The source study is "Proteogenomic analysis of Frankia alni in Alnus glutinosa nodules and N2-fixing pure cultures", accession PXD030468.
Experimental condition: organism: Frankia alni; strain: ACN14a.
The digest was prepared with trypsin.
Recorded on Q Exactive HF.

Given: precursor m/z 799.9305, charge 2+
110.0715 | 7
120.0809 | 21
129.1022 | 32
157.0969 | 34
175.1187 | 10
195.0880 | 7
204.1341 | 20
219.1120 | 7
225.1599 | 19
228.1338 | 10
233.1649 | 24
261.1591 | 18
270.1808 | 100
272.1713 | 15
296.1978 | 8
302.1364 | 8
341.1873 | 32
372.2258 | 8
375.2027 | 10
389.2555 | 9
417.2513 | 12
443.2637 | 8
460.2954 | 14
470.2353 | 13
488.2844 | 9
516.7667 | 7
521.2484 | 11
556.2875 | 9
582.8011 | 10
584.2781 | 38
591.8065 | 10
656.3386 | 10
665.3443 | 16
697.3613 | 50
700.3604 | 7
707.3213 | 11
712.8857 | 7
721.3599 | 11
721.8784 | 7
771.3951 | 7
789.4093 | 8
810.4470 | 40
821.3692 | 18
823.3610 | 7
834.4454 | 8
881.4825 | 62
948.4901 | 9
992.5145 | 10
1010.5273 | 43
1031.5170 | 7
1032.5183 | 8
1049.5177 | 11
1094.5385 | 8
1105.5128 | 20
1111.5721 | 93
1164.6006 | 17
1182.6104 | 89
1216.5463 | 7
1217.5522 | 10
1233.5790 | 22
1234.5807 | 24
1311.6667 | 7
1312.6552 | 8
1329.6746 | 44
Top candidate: GVLFATEALLNEHGK (very high)
Mods: none | Error: +0.0 ppm | Share of listed intensity explained: 77% | Backbone bonds with an ion: 12 of 14 | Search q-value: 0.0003 | Residues the ladder does not order: G1-V2, G14-K15
Peak labels: H immonium = 110.07; F immonium = 120.08; a2 = 129.10; b2 = 157.10; int. HG = 195.09; y2 = 204.13; int. FA = 219.11; int. LN = 228.13; int. LF-CO = 233.16; int. LF = 261.16; b3 = 270.18; int. ATE = 302.14; y3 = 341.19; a4 = 389.26; b4 = 417.25; y4 = 470.24; b5 = 488.28; y10 2+ = 556.29; y11-H2O 2+ = 582.80; y5 = 584.28; y11 2+ = 591.81; y12-H2O 2+ = 656.34; y12 2+ = 665.34; y6 = 697.36; b7-H2O = 700.36; y13-H2O 2+ = 712.89; y13 2+ = 721.88; b8-H2O = 771.40; b8 = 789.41; y7 = 810.45; y8 = 881.48; y9-H2O = 992.51; y9 = 1010.53; y10-NH3 = 1094.54; y10 = 1111.57; y11-H2O = 1164.60; y11 = 1182.61; y12-H2O = 1311.67; y12-NH3 = 1312.66; y12 = 1329.67